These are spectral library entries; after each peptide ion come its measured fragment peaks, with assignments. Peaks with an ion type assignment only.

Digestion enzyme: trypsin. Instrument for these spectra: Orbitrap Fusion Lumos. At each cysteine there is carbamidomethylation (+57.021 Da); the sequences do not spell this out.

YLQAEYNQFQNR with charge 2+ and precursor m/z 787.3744
136.076; 42 imm Y
158.093; 3 y1-NH3
172.108; 4 internal-QA-CO
175.119; 17 y1
183.076; 3 internal-AE-H2O
200.103; 6 internal-QA
201.087; 2 internal-AE
242.150; 7 internal-LQ
243.109; 4 internal-NQ
249.160; 41 a2
272.135; 5 y2-NH3
276.135; 2 internal-QF
277.155; 13 b2
278.114; 3 internal-YN
289.162; 8 y2
311.136; 3 internal-QAE-H2O
313.187; 3 internal-LQA
329.146; 6 internal-QAE
364.151; 3 internal-AEY
390.177; 2 internal-NQF
400.194; 5 y3-NH3
405.214; 10 b3
406.172; 3 internal-YNQ
417.221; 11 y3
476.250; 3 b4
547.262; 4 y4-NH3
564.289; 21 y4
675.320; 6 y5-NH3
692.347; 16 y5
789.364; 9 y6-NH3
806.390; 39 y6
952.427; 7 y7-NH3
969.453; 70 y7
1080.480; 6 y8-H2O
1081.473; 9 y8-NH3
1098.495; 65 y8
1151.522; 2 y9-H2O
1152.506; 10 y9-NH3
1169.532; 100 y9
1279.580; 24 y10-H2O
1280.567; 26 y10-NH3
1297.592; 42 y10
1410.680; 3 y11
ID confidence: 99%

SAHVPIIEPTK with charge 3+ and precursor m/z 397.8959
110.071; 17 imm H
129.102; 23 y1-H2O
130.086; 12 y1-NH3
147.113; 30 y1
171.113; 14 internal-PT-CO
173.110; 4 y3²⁺
181.097; 6 internal-PT-H2O
199.107; 15 internal-PT
209.139; 7 internal-HV-CO
215.139; 10 internal-IE-CO
230.150; 11 y2-H2O
237.134; 13 internal-HV
243.134; 7 internal-IE
248.160; 36 y2
278.125; 18 b3-H2O
296.135; 97 b3
308.172; 4 internal-AHV
327.203; 9 y3-H2O
345.213; 100 y3
367.209; 19 a4
377.193; 5 b4-H2O
395.203; 99 b4
447.268; 3 internal-HVPI
456.245; 63 y4-H2O
464.261; 7 a5
474.255; 20 y4
492.256; 45 b5
577.345; 28 a6
587.338; 28 y5
605.340; 39 b6
ID confidence: 99%

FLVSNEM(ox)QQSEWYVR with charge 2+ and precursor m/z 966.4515
159.092; 3 imm W
175.119; 22 y1
187.108; 3 internal-VS
202.082; 5 internal-SN
213.159; 3 internal-LV
233.165; 83 a2
244.093; 4 internal-NE
259.074; 4 internal-EM(ox)-H2O
261.160; 56 b2
274.187; 13 y2
276.101; 3 internal-M(ox)Q
277.086; 3 internal-EM(ox)
331.127; 6 internal-SNE
360.230; 3 b3
403.158; 4 internal-SEW
420.225; 5 y3-NH3
437.250; 31 y3
478.161; 4 internal-SNEM(ox)
606.306; 3 y4-NH3
623.330; 48 y4
752.367; 17 y5
839.402; 59 y6
949.453; 5 y7-H2O
950.432; 12 y7-NH3
1077.507; 5 y8-H2O
1078.494; 27 y8-NH3
1093.498; 4 b9
1095.516; 53 y8
1178.555; 61 y9-CH4SO
1242.553; 11 y9
1307.601; 37 y10-CH4SO
1309.574; 3 b11
1354.566; 3 y10-NH3
1371.589; 4 y10
1421.638; 43 y11-CH4SO
1485.633; 6 y11
1508.669; 100 y12-CH4SO
1572.659; 8 y12
1607.739; 33 y13-CH4SO
ID confidence: 99%